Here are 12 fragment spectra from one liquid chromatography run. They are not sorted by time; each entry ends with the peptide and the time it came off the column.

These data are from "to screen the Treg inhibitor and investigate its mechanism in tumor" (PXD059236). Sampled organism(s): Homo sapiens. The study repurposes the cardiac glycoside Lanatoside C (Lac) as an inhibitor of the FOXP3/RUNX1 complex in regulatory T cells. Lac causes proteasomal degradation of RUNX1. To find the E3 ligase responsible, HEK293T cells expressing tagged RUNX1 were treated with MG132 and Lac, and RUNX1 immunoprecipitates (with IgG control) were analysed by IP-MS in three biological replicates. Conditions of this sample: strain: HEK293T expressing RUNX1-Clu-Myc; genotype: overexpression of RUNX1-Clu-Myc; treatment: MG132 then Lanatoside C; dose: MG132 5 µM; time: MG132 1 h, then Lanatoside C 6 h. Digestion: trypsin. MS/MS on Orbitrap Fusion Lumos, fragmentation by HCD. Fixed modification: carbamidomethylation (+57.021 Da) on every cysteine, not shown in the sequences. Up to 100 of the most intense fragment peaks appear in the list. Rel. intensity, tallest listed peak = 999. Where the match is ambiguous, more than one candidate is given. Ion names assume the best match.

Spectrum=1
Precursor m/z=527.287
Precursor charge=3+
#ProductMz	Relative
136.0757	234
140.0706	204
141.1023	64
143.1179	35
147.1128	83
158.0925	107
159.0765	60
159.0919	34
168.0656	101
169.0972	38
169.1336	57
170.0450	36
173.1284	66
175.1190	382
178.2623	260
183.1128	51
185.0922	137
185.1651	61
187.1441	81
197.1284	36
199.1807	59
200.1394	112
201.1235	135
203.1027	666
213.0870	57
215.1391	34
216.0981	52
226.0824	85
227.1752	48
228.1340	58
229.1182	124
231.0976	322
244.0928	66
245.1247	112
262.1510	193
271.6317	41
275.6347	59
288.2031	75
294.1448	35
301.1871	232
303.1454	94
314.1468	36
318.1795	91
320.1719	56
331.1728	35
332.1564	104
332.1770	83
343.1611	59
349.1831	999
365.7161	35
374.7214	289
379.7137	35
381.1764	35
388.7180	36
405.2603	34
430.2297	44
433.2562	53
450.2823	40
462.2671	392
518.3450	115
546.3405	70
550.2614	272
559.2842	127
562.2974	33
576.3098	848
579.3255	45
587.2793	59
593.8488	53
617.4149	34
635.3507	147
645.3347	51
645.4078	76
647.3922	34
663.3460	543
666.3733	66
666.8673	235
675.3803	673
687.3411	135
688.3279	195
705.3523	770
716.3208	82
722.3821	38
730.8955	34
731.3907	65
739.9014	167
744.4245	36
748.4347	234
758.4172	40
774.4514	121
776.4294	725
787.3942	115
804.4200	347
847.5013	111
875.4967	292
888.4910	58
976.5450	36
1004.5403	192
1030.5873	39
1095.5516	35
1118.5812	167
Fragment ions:
mz,ion
136.0757,imm Y
158.0925,y1-17
173.1284,int LS-28
175.1190,y1
183.1128,int LS-18
199.1807,int LI-28
200.1394,int NL-28
201.1235,int LS
203.1027,a2
213.0870,b2-18
216.0981,int EN-28
226.0824,int EN-18
227.1752,int LI
228.1340,int NL
229.1182,int VE
231.0976,b2
244.0928,int EN
245.1247,y2-17
262.1510,y2
275.6347,b4(2+)
320.1719,int YR
331.1728,y3-18
332.1564,y3-17
332.1770,b5(2+)
343.1611,int VEN
349.1831,y3
379.7137,b6-18(2+)
388.7180,b6(2+)
433.2562,int YRL
462.2671,y4
546.3405,int YRLI
550.2614,b4
559.2842,y5-17
562.2974,int EYRL
576.3098,y5
593.8488,y10(2+)
635.3507,a5
645.3347,b5-18
663.3460,b5
666.3733,y11-18(2+)
666.8673,y11-17(2+)
675.3803,y11(2+)
687.3411,y6-18
688.3279,y6-17
705.3523,y6
730.8955,y12-18(2+)
731.3907,y12-17(2+)
739.9014,y12(2+)
748.4347,a6
758.4172,b6-18
776.4294,b6
787.3942,y7-17
804.4200,y7
847.5013,a7
875.4967,b7
976.5450,a8
1004.5403,b8
1030.5873,y9
1118.5812,b9
Likeliest peptide: TEYRLIVENLSSR (very strong, 99%)
Recorded at 35.5 min

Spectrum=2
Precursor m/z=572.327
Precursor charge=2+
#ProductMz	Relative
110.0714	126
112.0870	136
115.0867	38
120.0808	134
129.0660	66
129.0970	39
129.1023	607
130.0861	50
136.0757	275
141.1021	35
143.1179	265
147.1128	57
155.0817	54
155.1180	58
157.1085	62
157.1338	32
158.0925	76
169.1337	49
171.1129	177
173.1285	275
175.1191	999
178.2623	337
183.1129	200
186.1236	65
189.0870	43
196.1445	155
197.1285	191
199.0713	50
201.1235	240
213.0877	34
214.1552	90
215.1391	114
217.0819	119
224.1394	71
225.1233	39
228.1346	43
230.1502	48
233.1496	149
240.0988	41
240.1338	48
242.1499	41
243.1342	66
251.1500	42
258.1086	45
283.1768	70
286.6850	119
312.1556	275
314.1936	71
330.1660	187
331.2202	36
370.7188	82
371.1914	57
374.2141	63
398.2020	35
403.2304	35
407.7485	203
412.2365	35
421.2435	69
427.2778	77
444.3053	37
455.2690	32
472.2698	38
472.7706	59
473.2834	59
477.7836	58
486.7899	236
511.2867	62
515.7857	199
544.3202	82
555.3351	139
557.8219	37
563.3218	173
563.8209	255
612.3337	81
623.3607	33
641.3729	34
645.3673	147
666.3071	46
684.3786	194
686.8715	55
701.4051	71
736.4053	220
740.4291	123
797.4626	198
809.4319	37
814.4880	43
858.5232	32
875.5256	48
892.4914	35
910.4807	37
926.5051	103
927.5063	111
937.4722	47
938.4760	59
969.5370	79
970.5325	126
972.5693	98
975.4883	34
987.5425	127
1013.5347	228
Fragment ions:
mz,ion
112.0870,imm R-17
157.1085,y1-18
158.0925,y1-17
173.1285,a2
175.1191,y1
183.1129,b2-18
189.0870,int SE-28
199.0713,int SE-18
201.1235,b2
214.1552,int QL-28
215.1391,int EL-28
217.0819,int SE
225.1233,int EL-18
240.0988,int EQ-18
242.1499,int QL
243.1342,int EL
258.1086,int EQ
286.6850,y4(2+)
312.1556,b3-18
314.1936,y2-17
330.1660,b3
331.2202,y2
371.1914,int LEQ
407.7485,y6(2+)
427.2778,y3-17
444.3053,y3
472.2698,y7(2+)
515.7857,y8(2+)
555.3351,y4-17
563.3218,precursor-18(2+)
684.3786,y5-17
701.4051,y5
797.4626,y6-17
814.4880,y6
926.5051,y7-17
927.5063,y7-17+i
969.5370,b8
1013.5347,y8-17
Likeliest peptide: LSELEQLRR (very strong, 99%)
Recorded at 24.3 min

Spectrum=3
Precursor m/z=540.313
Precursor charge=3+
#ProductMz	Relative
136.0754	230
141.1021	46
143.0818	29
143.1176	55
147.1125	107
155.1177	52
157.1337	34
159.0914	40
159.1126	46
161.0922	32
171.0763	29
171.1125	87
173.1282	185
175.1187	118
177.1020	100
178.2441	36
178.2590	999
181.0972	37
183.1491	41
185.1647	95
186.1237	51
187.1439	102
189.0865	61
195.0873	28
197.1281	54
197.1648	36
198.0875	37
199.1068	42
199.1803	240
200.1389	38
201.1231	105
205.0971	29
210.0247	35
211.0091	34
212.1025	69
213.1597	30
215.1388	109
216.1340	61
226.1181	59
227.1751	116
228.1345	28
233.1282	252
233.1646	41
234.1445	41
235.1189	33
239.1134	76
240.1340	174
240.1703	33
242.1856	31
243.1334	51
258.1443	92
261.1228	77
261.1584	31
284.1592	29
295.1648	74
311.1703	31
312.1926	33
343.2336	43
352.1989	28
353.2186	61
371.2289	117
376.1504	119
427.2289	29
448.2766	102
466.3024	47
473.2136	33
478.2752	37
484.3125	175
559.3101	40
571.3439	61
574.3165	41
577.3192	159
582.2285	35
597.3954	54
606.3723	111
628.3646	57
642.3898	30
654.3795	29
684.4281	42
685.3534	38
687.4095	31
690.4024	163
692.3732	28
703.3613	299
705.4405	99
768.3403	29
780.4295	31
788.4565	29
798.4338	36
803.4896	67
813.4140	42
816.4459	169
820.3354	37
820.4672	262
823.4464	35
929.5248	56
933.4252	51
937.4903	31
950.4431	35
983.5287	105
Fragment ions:
mz,ion
161.0922,a2
171.0763,b2-18
189.0865,b2
448.2766,y4
559.3101,y5-18
571.3439,y10-17(2+)
574.3165,b6
577.3192,y5
685.3534,b7-18
690.4024,y6
703.3613,b7
798.4338,b8-18
803.4896,y7
816.4459,b8
929.5248,b9
Likeliest peptide: STSKGIEILLEKLST (very strong, 99%)
Recorded at 46.1 min

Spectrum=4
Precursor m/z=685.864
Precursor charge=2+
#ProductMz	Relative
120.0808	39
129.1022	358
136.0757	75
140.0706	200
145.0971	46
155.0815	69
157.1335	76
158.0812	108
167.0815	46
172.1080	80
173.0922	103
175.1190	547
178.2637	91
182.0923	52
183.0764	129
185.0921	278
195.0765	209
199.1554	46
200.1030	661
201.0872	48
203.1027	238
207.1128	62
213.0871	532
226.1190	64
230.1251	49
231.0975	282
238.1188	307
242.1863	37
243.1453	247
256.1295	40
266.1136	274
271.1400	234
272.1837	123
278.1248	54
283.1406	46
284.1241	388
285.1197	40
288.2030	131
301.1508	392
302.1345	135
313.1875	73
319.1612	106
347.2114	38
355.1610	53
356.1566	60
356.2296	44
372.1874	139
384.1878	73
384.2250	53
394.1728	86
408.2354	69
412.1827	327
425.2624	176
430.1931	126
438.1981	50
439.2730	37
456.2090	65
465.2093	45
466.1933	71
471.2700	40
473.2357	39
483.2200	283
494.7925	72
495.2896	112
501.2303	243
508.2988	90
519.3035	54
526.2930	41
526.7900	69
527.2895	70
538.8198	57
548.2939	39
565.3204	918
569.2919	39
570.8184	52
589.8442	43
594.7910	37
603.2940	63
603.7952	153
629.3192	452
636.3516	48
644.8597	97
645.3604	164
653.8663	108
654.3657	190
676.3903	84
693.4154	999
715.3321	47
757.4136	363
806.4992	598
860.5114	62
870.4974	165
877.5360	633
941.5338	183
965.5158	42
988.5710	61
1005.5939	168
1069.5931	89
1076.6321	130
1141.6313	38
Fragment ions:
mz,ion
175.1190,y1
203.1027,a2
213.0871,b2-18
231.0975,b2
271.1400,int AQA
283.1406,int TAQ-18
284.1241,b3-18
288.2030,y2
301.1508,int TAQ
302.1345,b3
313.1875,int QAI
372.1874,int TAQA
384.2250,int AQAI
408.2354,y3-17
412.1827,b4-18
425.2624,y3
430.1931,b4
439.2730,y8-64(2+)
471.2700,y8(2+)
473.2357,a5
483.2200,b5-18
501.2303,b5
508.2988,y4-64
526.7900,y9-17(2+)
527.2895,y9-17(2+)+i
538.8198,y10-64(2+)
565.3204,y5-64
570.8184,y10(2+)
629.3192,y5
653.8663,precursor-64(2+)
693.4154,y6-64
757.4136,y6
806.4992,y7-64
870.4974,y7
877.5360,y8-64
941.5338,y8
1005.5939,y9-64
1069.5931,y9
1076.6321,y10-64
Likeliest peptide: ETAQAIKGM[Oxidation]HIR (very strong, 99%)
Recorded at 15.4 min

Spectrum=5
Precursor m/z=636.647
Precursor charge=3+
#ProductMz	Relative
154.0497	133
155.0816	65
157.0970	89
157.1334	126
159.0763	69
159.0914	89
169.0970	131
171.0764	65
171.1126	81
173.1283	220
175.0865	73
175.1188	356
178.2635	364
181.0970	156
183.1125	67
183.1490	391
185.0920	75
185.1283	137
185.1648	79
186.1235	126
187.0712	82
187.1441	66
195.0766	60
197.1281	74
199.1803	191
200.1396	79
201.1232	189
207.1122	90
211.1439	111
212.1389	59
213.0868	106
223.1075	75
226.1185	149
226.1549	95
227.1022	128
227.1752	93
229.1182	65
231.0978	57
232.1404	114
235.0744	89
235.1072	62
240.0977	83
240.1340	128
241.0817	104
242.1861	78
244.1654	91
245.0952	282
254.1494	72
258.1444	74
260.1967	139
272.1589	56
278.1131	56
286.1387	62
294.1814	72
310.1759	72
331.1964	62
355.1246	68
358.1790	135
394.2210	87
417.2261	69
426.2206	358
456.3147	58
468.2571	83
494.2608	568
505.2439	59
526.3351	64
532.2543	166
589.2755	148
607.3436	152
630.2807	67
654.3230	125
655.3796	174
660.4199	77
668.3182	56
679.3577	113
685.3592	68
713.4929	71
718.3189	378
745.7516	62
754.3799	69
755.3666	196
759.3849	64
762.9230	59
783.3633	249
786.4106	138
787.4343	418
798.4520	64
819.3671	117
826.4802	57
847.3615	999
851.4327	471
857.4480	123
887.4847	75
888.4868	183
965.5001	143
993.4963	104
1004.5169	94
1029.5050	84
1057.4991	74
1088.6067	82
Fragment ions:
mz,ion
286.1387,b5-18(2+)
310.1759,y2
358.1790,int LPM[Oxidation]
394.2210,y7-64(2+)
417.2261,b3
426.2206,y7(2+)
468.2571,b4-64
494.2608,y4
532.2543,b4
589.2755,b5
607.3436,y5
654.3230,b6-64
718.3189,b6
754.3799,y6
783.3633,b7-64
787.4343,y7-64
819.3671,a7
847.3615,b7
851.4327,y7
993.4963,b9-64
1029.5050,a9
1057.4991,b9
Likeliest peptide: RLM[Oxidation]DGEEPLPM[Oxidation]LPSYK (very strong, 99%)
Recorded at 34.7 min

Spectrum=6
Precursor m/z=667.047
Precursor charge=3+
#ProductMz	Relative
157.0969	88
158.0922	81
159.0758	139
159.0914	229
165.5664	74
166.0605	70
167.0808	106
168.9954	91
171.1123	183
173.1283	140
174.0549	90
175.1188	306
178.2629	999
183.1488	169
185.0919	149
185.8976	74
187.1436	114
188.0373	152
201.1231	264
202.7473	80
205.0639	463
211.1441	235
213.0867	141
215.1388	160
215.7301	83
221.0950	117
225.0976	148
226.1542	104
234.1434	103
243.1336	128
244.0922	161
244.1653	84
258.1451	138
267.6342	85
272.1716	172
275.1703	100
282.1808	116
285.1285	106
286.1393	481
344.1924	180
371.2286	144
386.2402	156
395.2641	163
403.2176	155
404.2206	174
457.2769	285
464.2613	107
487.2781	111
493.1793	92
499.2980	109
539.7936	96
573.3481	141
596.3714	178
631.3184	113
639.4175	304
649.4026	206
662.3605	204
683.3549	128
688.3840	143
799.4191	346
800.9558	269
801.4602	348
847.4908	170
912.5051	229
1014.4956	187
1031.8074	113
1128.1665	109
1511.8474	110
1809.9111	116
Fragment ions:
mz,ion
158.0922,y1-17
171.1123,b2
175.1188,y1
258.1451,a3
272.1716,y2
286.1393,b3
464.2613,int VQHV
487.2781,int HVIH
499.2980,y4
662.3605,y5
688.3840,y11(2+)
799.4191,y6
800.9558,y13(2+)
801.4602,y13(2+)+i
912.5051,y7
Likeliest peptide: GLDIPKVQHVIHYQVPR (very strong, 99%)
Recorded at 32.6 min

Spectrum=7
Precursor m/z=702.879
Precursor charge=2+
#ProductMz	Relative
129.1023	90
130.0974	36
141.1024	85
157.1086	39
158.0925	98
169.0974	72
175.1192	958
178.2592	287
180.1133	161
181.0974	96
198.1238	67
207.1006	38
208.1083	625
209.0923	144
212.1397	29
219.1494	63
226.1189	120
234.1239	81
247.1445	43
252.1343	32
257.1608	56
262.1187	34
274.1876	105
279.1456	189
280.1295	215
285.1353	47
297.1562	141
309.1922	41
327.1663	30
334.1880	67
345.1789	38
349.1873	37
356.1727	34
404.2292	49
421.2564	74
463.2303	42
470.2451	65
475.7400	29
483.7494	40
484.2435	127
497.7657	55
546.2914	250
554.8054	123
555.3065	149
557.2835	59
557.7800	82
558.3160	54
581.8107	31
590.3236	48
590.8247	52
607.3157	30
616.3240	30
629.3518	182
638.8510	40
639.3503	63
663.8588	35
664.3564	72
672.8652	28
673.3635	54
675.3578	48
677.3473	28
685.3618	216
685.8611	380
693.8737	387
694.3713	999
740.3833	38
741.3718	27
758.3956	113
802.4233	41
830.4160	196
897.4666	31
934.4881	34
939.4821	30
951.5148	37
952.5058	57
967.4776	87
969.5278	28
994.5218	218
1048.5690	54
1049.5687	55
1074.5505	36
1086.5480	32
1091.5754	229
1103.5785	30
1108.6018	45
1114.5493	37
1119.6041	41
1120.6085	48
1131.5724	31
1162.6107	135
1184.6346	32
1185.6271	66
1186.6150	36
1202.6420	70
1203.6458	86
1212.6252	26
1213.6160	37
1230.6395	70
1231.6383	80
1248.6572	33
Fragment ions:
mz,ion
141.1024,int PA-28
157.1086,y1-18
158.0925,y1-17
169.0974,int PA
175.1192,y1
198.1238,a2
208.1083,b2-18
209.0923,b2-17
219.1494,int FV-28
226.1189,b2
247.1445,int FV
257.1608,y2-17
274.1876,y2
279.1456,b3-18
280.1295,b3-17
285.1353,int HF
297.1562,b3
356.1727,int AHF
404.2292,y3-17
421.2564,y3
483.7494,b9-18(2+)
484.2435,b9-17(2+)
497.7657,y8-17(2+)
546.2914,y9-17(2+)
554.8054,y9(2+)
555.3065,y9(2+)+i
557.2835,b10-18(2+)
557.7800,b10-17(2+)
558.3160,y4
581.8107,y10-17(2+)
590.3236,y10(2+)
590.8247,y10(2+)+i
607.3157,b11-17(2+)
629.3518,y5
638.8510,y11(2+)
639.3503,y11(2+)+i
693.8737,precursor-18(2+)
694.3713,precursor-17(2+)
740.3833,y6-18
741.3718,y6-17
758.3956,y6
830.4160,b8-17
897.4666,y7-17
967.4776,b9-17
994.5218,y8-17
1091.5754,y9-17
1103.5785,a10
1108.6018,y9
1114.5493,b10-17
1131.5724,b10
1162.6107,y10-17
1202.6420,a11
1203.6458,a11+i
1212.6252,b11-18
1213.6160,b11-17
1230.6395,b11
1231.6383,b11+i
Likeliest peptide: QPAPPREAHFVR (very strong, 99%)
Recorded at 18.6 min

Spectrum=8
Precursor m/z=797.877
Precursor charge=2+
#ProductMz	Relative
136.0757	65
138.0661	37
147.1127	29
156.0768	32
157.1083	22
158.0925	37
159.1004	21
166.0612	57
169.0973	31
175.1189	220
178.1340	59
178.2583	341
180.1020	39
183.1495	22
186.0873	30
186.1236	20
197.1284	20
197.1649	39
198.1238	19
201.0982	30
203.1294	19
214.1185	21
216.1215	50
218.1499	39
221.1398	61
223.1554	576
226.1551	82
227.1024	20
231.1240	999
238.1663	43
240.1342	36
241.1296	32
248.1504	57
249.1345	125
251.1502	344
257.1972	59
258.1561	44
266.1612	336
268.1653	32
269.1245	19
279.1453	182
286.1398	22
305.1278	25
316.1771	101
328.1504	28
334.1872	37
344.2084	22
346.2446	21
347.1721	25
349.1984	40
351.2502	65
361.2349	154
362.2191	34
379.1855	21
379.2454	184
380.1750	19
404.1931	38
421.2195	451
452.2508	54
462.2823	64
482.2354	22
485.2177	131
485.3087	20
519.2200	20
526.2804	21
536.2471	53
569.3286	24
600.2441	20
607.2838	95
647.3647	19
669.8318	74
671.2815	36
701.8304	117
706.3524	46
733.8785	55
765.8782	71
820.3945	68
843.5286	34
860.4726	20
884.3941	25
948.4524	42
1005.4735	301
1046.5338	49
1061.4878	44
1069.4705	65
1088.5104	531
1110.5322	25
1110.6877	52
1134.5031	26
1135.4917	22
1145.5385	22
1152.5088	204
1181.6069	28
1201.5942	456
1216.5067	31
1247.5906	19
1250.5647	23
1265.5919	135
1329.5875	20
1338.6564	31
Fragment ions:
mz,ion
136.0757,imm Y
157.1083,y1-18
158.0925,y1-17
175.1189,y1
238.1663,a2
248.1504,b2-18
249.1345,b2-17
258.1561,y2-64
266.1612,b2
286.1398,int VAD
305.1278,y2-17
351.2502,a3
361.2349,b3-18
362.2191,b3-17
379.2454,b3
421.2195,y3-64
462.2823,b4-64
485.2177,y3
526.2804,b4
536.2471,y4-64
600.2441,y4
607.2838,y5-64
647.3647,b6-64
671.2815,y5
706.3524,y6-64
765.8782,precursor-64(2+)
820.3945,y7-64
860.4726,b8-64
884.3941,y7
948.4524,y8-64
1005.4735,y9-64
1046.5338,b10-64
1069.4705,y9
1110.5322,b10
1152.5088,y10-64
1216.5067,y10
1265.5919,y11-64
1329.5875,y11
Likeliest peptide: KHIM[Oxidation]GQNVADYM[Oxidation]R (very strong, 98%)
Recorded at 16.0 min

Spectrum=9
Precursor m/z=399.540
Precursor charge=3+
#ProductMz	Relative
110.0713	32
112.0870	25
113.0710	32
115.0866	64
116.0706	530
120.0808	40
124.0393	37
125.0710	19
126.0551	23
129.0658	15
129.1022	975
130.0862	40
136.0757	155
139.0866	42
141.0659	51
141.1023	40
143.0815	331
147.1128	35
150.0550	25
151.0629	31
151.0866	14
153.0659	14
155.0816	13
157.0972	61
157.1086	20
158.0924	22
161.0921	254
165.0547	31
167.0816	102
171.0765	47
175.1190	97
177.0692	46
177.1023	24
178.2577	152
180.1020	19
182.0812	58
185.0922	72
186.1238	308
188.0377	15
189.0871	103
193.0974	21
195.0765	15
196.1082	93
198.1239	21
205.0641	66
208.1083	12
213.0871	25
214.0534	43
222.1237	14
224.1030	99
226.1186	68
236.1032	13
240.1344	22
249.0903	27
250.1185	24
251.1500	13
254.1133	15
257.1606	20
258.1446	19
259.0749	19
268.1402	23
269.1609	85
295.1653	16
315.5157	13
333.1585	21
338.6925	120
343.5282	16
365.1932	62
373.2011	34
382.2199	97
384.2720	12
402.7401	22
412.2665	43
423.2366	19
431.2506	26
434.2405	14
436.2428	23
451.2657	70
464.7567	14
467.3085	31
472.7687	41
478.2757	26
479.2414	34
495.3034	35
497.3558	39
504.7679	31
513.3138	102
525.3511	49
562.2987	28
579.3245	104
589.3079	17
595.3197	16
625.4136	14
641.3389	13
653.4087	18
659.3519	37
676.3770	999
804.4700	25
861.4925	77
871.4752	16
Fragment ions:
mz,ion
112.0870,imm R-17
136.0757,imm Y
161.0921,a2
171.0765,b2-18
182.0812,y1
189.0871,b2
295.1653,y2
333.1585,int M[Oxidation]GK
338.6925,y5(2+)
382.2199,int PQR
402.7401,y6(2+)
431.2506,y7(2+)
434.2405,y3-17
451.2657,y3
472.7687,y8-64(2+)
495.3034,int PQRL
504.7679,y8(2+)
562.2987,y4-17
579.3245,y4
659.3519,y5-17
676.3770,y5
804.4700,y6
861.4925,y7
Likeliest peptide: STM[Oxidation]GKPQRLY (very strong, 99%)
Recorded at 16.5 min

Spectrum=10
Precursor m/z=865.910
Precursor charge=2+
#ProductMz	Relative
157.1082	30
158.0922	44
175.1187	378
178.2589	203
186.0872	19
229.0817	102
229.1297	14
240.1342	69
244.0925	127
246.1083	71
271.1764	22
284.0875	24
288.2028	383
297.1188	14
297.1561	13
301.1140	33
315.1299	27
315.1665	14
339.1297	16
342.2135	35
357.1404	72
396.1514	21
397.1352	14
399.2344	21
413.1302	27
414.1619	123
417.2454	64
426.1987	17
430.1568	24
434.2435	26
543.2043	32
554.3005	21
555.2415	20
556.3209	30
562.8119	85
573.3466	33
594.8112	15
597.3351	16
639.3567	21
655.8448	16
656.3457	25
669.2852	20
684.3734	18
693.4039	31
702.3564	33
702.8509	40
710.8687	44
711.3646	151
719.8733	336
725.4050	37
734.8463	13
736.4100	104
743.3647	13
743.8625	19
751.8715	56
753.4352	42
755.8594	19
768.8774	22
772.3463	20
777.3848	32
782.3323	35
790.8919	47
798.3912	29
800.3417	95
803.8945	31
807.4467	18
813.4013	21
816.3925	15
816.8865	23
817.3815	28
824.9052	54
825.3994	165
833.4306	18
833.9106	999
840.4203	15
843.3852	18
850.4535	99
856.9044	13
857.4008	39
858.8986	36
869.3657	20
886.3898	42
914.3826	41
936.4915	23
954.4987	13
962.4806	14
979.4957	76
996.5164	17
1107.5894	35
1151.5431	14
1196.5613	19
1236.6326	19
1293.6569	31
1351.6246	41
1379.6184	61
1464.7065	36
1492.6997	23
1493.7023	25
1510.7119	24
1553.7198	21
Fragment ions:
mz,ion
157.1082,y1-18
158.0922,y1-17
175.1187,y1
229.0817,b2
271.1764,y2-17
288.2028,y2
297.1188,int QGE-18
297.1561,int GEK-18
301.1140,int DQG
315.1299,int QGE
315.1665,int GEK
339.1297,b3-18
357.1404,b3
396.1514,b4-18
397.1352,b4-17
399.2344,y3-18
414.1619,b4
417.2454,y3
430.1568,int DQGE
543.2043,b5
556.3209,y4-17
562.8119,y9-64(2+)
573.3466,y4
594.8112,y9(2+)
719.8733,y12-64(2+)
743.3647,y12-17(2+)
743.8625,y12-17(2+)+i
751.8715,y12(2+)
753.4352,y6-64
772.3463,a7
782.3323,b7-18
800.3417,b7
833.9106,precursor-64(2+)
856.9044,precursor-18(2+)
857.4008,precursor-17(2+)
886.3898,a8
914.3826,b8
996.5164,y8-64
1379.6184,b12-64
1492.6997,b13-64
1493.7023,b13-64+i
Likeliest peptide: [Acetyl]-ADQGEKENPM[Oxidation]RELR (very strong, 99%)
Recorded at 18.4 min

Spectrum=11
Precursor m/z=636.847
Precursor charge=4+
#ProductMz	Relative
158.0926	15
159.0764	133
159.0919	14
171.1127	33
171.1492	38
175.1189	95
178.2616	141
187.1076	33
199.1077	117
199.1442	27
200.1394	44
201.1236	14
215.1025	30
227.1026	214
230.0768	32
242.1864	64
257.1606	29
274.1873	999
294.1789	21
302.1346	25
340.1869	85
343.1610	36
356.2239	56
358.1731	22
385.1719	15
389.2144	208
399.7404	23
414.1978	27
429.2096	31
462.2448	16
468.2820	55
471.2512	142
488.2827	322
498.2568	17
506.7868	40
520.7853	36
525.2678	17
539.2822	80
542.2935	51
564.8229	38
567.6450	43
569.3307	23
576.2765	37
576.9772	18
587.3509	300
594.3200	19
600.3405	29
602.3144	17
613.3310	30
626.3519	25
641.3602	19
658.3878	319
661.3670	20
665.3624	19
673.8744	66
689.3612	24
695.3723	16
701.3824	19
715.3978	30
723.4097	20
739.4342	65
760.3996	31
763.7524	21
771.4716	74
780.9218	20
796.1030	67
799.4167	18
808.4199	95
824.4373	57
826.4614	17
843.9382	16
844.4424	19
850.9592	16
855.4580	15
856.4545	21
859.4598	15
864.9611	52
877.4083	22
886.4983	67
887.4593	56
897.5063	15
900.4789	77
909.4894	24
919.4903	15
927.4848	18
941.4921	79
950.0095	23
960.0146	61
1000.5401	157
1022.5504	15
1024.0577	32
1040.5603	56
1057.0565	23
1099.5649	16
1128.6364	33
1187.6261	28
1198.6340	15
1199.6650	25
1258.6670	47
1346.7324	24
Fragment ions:
mz,ion
158.0926,y1-17
159.0764,b2
171.1127,int GI
171.1492,int VV-28
175.1189,y1
187.1076,int DV-28
199.1077,int PE-28
199.1442,int VV
200.1394,int AK
201.1236,int IS
215.1025,int DV
227.1026,int PE
230.0768,int ND
242.1864,int LK
257.1606,y2-17
274.1873,y2
294.1789,y5(2+)
302.1346,int SDV
340.1869,int PEL
343.1610,int NDL
358.1731,int KND
385.1719,b4
389.2144,y3
414.1978,int NDLA
429.2096,int AKND
468.2820,int PELK
471.2512,y4-17
488.2827,y4
498.2568,b5
564.8229,y10(2+)
569.3307,int PELKT
587.3509,y5
600.3405,y11(2+)
626.3519,b6
641.3602,y6-17
658.3878,y6
665.3624,y12-17(2+)
673.8744,y12(2+)
723.4097,y13(2+)
763.7524,y21(3+)
771.4716,y7
780.9218,y14(2+)
796.1030,y22(3+)
824.4373,y15(2+)
886.4983,y8
887.4593,b17(2+)
897.5063,b9
900.4789,y17-18(2+)
909.4894,y17(2+)
960.0146,y18(2+)
1000.5401,y9
1024.0577,y19(2+)
1099.5649,b11
1128.6364,y10
1198.6340,b12
1199.6650,y11
1346.7324,y12
Likeliest peptide: SAPELKTGISDVFAKNDLAVVDVR (very strong, 99%)
Recorded at 42.9 min

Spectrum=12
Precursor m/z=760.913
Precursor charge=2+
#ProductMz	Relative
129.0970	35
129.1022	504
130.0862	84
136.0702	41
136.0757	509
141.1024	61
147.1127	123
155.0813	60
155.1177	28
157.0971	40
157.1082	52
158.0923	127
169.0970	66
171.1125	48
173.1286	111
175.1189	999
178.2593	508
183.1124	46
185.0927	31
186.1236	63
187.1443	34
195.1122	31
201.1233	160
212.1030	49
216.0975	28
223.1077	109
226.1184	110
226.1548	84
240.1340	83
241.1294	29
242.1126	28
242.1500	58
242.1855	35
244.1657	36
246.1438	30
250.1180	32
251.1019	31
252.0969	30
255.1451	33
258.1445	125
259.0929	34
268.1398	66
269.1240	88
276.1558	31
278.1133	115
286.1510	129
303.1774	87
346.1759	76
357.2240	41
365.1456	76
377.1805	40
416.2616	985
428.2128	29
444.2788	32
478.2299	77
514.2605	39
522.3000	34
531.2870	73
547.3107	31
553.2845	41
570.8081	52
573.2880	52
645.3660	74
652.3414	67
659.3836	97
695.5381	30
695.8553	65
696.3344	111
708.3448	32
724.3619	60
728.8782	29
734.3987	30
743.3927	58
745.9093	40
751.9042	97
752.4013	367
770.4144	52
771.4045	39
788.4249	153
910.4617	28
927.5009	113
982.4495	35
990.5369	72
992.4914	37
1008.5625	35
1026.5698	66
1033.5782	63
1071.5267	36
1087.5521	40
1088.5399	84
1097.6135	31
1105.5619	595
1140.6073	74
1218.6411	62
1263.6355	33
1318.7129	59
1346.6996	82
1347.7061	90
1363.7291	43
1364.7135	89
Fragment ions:
mz,ion
136.0757,imm Y
157.1082,y1-18
158.0923,y1-17
173.1286,a2
175.1189,y1
183.1124,b2-18
201.1233,b2
223.1077,int SY-28
240.1340,int EK-18
242.1500,int IQ
250.1180,int YN-28
251.1019,int SY
258.1445,int EK
278.1133,int YN
286.1510,y2-17
303.1774,y2
346.1759,b3-18
365.1456,int SYN
377.1805,int YNV
416.2616,y3
478.2299,b4
514.2605,y4-17
522.3000,y8(2+)
531.2870,y4
553.2845,b9(2+)
570.8081,y9-17(2+)
652.3414,y10-17(2+)
659.3836,y5
695.8553,y11-17(2+)
751.9042,precursor-18(2+)
752.4013,precursor-17(2+)
770.4144,y6-18
771.4045,y6-17
788.4249,y6
927.5009,y7-17
990.5369,b8
1026.5698,y8-17
1087.5521,b9-18
1088.5399,b9-17
1105.5619,b9
1140.6073,y9-17
1218.6411,b10
1318.7129,a11
1346.6996,b11
1347.7061,b11+i
Likeliest peptide: LSYNVREKDIQR (very strong, 99%)
Recorded at 19.8 min